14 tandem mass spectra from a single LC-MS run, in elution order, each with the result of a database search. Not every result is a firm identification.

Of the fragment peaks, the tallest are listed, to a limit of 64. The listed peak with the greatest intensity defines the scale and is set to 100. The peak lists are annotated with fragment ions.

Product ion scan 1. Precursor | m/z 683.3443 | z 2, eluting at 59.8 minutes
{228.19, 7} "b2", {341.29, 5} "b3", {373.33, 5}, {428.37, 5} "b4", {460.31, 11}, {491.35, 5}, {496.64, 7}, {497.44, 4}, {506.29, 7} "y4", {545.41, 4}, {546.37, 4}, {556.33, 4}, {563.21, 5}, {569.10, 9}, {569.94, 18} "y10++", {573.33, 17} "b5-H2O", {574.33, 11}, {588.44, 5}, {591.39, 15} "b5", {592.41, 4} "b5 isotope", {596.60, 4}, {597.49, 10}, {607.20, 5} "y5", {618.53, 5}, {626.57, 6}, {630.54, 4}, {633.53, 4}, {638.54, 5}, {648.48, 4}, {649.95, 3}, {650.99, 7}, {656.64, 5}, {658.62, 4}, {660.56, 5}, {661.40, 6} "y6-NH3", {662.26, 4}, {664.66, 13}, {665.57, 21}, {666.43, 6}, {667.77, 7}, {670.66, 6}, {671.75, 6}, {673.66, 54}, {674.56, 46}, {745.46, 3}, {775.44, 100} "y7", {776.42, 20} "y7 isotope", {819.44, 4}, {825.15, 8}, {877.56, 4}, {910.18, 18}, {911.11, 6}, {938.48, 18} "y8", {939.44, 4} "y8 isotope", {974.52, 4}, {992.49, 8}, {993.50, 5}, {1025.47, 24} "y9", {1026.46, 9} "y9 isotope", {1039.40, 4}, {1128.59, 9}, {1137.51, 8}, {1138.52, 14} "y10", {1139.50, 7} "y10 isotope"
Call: LNISYPATGC(pam)QK
Estimated probability: 70%

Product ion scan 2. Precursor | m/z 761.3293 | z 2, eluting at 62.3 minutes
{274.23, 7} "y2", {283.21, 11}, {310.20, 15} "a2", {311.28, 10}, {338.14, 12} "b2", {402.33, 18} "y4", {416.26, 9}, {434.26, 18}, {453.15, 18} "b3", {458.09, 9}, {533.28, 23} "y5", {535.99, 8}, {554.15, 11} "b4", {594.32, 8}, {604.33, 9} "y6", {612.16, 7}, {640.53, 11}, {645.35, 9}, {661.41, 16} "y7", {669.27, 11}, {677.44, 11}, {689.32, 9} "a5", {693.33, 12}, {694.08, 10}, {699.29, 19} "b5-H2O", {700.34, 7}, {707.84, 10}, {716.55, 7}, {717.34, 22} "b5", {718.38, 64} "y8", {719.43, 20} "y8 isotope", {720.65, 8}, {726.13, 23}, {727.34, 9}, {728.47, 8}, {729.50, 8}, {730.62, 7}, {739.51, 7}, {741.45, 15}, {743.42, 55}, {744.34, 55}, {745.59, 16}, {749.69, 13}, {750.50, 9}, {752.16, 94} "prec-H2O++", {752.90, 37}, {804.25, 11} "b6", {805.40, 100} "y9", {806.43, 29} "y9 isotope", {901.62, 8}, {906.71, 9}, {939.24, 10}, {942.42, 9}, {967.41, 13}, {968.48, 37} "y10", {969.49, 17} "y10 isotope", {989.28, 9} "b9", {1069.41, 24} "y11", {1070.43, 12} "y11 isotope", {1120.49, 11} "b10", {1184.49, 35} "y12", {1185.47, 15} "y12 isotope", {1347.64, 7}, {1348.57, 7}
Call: C(pam)YDTYSGGAMGAVR
Estimated probability: 70%

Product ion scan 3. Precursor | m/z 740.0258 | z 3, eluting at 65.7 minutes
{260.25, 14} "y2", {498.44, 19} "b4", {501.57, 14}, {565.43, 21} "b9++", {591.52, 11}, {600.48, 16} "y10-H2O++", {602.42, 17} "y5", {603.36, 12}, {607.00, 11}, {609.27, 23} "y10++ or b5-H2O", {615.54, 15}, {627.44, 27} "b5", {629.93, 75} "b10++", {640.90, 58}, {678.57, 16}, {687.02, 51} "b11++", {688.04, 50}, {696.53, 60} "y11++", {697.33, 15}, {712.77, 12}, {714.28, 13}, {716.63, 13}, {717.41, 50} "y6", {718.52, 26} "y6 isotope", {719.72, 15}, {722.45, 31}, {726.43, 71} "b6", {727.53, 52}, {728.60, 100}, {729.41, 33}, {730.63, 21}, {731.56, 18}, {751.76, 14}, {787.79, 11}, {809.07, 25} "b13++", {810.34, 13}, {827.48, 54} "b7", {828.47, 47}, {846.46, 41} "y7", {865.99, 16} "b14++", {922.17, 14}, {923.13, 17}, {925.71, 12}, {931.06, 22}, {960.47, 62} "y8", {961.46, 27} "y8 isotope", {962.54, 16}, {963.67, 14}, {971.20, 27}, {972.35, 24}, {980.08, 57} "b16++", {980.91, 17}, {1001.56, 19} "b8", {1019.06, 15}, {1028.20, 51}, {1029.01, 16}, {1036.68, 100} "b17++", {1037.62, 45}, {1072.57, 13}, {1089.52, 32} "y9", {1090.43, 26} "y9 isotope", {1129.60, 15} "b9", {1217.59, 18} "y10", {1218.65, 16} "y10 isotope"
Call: LRDIEVTC(pam)QENEDNEVIK
Estimated probability: 90%
Modified residues: propionamide on C8 | Explained intensity: 52% | Backbone bonds with an ion: 13 of 17

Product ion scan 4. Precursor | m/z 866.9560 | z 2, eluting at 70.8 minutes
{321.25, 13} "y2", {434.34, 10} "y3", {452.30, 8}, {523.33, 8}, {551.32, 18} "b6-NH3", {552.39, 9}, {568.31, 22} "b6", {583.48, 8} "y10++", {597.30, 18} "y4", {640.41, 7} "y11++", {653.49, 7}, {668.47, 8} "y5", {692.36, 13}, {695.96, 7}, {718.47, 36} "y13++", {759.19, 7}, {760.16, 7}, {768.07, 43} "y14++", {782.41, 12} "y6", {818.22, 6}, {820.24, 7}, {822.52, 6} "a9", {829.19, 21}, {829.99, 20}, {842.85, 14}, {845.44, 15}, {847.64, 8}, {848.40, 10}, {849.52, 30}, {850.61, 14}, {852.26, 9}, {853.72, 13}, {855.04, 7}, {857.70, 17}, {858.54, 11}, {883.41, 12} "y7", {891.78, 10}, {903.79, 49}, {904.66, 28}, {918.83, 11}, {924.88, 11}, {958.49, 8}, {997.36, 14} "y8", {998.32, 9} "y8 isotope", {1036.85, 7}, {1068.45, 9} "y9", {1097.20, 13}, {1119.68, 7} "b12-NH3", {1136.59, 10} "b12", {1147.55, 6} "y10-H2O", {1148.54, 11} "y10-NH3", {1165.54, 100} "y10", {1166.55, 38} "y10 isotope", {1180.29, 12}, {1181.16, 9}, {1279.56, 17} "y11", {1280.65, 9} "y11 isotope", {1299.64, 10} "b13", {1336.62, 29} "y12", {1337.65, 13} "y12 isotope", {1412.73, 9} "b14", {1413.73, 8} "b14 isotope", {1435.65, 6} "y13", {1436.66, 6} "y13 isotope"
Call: VVVVGNPANTNAYIC(pam)K
Estimated probability: 75%

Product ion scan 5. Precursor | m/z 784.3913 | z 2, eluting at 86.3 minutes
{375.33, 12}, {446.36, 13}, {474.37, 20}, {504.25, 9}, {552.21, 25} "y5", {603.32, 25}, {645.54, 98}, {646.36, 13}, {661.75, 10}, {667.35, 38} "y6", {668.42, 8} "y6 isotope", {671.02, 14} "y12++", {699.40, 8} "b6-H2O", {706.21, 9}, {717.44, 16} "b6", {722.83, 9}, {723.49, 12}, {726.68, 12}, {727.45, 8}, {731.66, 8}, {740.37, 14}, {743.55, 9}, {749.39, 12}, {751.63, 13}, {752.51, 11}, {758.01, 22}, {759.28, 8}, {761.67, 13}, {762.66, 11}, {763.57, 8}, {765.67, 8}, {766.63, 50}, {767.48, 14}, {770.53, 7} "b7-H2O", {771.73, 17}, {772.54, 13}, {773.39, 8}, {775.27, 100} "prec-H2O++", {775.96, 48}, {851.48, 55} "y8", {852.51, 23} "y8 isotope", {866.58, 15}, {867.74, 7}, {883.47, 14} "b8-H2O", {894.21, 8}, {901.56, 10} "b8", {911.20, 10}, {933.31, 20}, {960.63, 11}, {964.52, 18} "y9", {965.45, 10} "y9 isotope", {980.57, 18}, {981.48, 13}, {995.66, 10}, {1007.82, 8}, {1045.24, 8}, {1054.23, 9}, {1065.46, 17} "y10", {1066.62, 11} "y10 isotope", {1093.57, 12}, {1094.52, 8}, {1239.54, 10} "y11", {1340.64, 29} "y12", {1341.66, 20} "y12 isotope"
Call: VQTC(pam)TIALDFNSGK
Estimated probability: 90%
Modified residues: propionamide on C4 | Explained intensity: 38% | Backbone bonds with an ion: 7 of 13 | Source protein: Inactive hydroxysteroid dehydrogenase-like protein 1 (CGI_10001310, K1PEM6) | Location: 179-192 | Taxon: Magallana gigas

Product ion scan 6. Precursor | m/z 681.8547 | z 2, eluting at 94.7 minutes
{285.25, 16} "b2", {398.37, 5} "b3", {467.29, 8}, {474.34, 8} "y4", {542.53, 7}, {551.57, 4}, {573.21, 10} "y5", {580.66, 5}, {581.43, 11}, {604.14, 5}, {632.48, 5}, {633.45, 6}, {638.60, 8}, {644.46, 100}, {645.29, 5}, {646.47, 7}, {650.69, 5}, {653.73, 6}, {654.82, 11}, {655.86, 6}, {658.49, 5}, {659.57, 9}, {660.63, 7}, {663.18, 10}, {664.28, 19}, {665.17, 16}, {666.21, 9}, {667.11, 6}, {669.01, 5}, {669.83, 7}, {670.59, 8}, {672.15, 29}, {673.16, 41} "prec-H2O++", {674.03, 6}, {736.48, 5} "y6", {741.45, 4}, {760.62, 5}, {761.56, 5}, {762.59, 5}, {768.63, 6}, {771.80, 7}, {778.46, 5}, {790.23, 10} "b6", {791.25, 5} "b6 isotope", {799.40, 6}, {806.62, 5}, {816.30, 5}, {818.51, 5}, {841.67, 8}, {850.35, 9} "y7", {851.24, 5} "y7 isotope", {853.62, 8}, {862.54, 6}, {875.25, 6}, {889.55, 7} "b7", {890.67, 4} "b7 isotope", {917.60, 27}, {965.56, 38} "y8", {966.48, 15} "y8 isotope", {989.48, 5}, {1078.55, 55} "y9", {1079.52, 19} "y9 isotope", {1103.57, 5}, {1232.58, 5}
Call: (cam)-VQIDNYVDLAR
Estimated probability: 60%

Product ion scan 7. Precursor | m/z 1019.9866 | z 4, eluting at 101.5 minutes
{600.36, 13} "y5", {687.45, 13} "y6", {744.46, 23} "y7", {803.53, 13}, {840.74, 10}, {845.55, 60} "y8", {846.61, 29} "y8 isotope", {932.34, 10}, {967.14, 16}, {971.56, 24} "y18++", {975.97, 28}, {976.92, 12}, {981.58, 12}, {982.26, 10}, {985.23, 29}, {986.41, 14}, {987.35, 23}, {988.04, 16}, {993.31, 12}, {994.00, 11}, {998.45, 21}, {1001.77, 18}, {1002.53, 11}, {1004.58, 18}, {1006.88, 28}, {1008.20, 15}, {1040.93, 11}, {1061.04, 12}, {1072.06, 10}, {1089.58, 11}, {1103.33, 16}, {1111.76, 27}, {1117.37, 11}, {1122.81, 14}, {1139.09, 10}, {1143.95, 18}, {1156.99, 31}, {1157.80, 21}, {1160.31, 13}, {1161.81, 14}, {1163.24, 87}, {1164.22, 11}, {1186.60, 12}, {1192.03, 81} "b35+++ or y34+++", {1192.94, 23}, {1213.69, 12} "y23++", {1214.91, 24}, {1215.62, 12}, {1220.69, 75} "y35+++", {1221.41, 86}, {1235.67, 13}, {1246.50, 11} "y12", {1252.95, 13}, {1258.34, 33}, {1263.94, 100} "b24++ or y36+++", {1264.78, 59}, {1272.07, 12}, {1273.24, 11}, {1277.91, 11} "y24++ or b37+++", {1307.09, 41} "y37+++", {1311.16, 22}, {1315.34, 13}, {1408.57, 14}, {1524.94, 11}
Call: ASEESSGYELVISAVKPSDKGEYVC(cam)SGTNSVTGSPQEVK isolated at M+1
Estimated probability: 85%
Modified residues: carbamidomethylation on C25 | Explained intensity: 33% | Backbone bonds with an ion: 9 of 38 | Source protein: Neuroglian (A0A8W8LSE8) | Location: 295-333 | Taxon: Magallana gigas

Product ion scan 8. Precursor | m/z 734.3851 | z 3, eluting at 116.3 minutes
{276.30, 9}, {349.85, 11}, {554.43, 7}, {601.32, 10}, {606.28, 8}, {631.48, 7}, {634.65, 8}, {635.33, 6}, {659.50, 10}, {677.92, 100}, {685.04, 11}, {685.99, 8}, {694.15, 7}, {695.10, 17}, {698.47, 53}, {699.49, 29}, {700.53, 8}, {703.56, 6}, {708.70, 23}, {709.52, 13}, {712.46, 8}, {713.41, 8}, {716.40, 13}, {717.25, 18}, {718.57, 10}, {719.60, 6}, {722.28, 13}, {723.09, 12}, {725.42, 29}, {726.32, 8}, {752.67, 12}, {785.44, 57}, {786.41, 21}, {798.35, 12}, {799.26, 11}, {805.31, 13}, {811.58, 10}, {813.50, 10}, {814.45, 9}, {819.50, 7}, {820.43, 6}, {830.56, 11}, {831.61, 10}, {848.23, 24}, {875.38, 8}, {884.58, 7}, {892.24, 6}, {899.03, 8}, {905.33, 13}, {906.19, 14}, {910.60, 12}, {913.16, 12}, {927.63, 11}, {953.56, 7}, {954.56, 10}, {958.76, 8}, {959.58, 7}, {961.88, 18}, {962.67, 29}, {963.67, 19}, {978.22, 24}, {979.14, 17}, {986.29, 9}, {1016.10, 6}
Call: unidentified

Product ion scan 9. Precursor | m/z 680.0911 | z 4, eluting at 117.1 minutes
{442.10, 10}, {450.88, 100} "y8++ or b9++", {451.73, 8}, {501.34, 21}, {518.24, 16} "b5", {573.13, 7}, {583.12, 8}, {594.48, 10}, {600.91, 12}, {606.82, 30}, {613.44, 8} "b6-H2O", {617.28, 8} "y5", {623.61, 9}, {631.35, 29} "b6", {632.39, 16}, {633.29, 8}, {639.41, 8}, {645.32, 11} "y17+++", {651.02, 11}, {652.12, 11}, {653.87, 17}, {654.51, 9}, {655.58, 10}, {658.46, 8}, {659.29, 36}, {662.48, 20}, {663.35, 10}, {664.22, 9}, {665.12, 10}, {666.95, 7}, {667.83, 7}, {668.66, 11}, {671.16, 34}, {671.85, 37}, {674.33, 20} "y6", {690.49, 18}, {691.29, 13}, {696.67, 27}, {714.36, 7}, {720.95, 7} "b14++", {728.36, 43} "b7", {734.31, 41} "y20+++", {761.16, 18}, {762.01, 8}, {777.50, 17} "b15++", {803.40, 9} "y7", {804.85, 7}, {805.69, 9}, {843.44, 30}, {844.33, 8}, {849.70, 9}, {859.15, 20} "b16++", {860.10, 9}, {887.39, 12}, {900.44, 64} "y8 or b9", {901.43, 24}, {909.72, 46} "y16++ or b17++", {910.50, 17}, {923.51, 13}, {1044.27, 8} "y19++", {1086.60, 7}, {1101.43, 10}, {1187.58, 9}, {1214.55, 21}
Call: ATDMVIPGN(deam)GKLELIYTPEGGQEQR
Estimated probability: 85%
Modified residues: deamidation on N9 | Explained intensity: 40% | Backbone bonds with an ion: 10 of 24

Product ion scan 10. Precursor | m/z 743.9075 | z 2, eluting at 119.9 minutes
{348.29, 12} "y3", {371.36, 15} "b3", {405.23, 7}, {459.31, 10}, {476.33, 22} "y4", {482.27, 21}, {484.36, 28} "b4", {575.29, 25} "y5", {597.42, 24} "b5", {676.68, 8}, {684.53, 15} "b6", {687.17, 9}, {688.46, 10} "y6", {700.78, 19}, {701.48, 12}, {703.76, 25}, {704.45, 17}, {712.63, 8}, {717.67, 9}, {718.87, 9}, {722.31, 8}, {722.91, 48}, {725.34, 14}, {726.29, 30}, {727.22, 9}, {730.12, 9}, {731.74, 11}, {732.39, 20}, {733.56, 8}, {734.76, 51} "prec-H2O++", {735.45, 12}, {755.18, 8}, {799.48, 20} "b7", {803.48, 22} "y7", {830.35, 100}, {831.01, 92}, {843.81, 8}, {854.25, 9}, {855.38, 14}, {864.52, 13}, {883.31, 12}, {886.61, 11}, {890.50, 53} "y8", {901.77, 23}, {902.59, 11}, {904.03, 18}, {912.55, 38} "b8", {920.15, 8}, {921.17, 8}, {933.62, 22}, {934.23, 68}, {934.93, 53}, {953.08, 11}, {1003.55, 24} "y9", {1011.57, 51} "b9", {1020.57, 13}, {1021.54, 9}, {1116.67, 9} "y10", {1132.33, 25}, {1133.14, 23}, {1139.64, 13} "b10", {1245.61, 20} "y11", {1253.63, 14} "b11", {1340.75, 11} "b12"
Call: (cam)-AIEILSDIVQNSK
Estimated probability: 75%

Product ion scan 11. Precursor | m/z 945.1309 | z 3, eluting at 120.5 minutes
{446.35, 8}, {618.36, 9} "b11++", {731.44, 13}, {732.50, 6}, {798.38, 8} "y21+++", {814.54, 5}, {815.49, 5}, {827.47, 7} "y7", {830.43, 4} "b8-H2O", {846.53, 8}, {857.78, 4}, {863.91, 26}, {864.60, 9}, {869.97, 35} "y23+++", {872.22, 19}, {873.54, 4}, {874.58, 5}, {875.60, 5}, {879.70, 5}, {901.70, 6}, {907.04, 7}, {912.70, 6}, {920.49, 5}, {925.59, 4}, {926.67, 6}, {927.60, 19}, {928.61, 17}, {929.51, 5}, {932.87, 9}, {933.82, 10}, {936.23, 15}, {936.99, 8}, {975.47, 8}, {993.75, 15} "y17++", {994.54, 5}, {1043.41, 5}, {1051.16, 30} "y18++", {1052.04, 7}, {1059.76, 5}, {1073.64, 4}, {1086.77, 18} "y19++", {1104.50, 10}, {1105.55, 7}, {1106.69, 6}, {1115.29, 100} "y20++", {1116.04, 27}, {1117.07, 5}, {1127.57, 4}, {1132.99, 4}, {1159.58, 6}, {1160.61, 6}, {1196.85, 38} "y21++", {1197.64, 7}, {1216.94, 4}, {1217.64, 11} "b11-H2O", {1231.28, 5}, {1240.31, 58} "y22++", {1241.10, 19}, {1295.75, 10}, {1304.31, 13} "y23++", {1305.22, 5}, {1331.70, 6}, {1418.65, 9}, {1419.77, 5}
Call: ILQSYGADINC(cam)LD(me)EEGLTPLHYAAR
Estimated probability: 15%
Other contenders: ILQSYGADINC(cam)LDE(me)EGLTPLHYAAR (confidence 10%); ILQSYGADINC(cam)LDEE(me)GLTPLHYAAR (confidence 10%)

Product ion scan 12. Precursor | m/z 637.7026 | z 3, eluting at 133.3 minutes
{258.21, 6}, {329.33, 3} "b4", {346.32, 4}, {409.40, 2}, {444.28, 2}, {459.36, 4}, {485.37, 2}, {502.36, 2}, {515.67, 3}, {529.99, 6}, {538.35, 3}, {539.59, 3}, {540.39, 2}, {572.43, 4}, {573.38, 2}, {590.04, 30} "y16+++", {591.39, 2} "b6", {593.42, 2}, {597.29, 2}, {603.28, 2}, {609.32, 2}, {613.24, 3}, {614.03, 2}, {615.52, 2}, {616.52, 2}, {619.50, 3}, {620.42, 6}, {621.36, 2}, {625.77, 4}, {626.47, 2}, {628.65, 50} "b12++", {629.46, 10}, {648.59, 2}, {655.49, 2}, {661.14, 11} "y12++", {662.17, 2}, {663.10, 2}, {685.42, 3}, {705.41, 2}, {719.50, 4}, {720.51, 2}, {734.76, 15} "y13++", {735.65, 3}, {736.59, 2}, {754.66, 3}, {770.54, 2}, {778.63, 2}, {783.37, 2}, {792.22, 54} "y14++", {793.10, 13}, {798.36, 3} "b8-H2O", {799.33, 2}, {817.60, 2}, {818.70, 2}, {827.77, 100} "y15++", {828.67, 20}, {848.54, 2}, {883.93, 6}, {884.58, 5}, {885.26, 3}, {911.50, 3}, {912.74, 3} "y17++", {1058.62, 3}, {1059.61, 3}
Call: SGLADFPQVLLN(deam)GIPLKK
Estimated probability: 95%
Modified residues: deamidation on N12 | Explained intensity: 60% | Backbone bonds with an ion: 7 of 17

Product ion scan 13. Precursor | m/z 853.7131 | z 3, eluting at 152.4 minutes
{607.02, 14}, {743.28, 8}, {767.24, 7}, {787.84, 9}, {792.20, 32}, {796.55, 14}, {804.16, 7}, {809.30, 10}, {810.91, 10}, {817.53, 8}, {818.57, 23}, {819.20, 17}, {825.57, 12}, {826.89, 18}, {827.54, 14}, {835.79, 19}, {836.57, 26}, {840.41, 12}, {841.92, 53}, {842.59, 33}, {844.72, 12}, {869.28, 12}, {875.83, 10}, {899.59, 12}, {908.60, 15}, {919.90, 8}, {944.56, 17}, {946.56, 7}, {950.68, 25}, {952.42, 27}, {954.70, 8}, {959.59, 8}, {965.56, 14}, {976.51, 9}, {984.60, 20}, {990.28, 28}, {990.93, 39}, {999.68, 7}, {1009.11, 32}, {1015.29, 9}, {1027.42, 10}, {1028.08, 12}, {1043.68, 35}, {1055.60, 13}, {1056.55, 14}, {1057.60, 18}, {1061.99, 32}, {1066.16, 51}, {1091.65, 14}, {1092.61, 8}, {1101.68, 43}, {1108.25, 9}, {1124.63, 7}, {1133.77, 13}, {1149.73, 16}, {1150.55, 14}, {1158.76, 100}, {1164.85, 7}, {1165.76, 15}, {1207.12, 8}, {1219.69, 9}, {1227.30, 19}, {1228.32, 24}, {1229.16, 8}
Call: unknown

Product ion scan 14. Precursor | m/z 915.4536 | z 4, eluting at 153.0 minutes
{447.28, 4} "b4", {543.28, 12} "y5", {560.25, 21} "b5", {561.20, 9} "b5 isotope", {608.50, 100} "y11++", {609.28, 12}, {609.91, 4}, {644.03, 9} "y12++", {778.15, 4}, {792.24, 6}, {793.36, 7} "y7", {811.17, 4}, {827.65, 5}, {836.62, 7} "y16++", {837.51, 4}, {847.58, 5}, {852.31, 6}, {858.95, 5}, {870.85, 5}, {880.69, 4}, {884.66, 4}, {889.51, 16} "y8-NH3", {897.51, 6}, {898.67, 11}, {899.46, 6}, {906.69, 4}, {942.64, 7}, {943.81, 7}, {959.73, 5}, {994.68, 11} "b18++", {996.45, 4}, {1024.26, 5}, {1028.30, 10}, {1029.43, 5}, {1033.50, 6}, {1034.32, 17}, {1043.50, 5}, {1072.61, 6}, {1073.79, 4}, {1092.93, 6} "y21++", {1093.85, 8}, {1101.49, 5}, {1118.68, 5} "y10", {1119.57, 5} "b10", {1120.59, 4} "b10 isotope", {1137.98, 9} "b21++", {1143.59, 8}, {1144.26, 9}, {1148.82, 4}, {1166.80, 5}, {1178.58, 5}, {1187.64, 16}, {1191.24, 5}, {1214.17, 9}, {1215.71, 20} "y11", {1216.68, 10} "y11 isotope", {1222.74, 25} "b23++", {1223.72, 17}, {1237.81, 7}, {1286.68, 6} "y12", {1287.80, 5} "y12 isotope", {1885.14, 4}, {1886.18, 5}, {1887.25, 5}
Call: LFDAIPSPYDNQIQAENANN(deam)GVAPPDLSYVVLGR
Estimated probability: 65%
Other contenders: LFDAIPSPYDNQIQAENAN(deam)NGVAPPDLSYVVLGR (confidence 10%); LFDAIPSPYDNQIQAEN(deam)ANNGVAPPDLSYVVLGR (confidence 5%)

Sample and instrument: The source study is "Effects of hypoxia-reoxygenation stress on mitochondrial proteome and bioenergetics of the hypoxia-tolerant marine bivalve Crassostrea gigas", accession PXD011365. The specimen is from Magallana gigas. The sample: material: gill mitochondria; extract: phosphoprotein-enriched mitochondrial proteins. Cleaved with trypsin. Peptides were fragmented with CID. Fragment masses are of low resolution, good to about 0.5 m/z.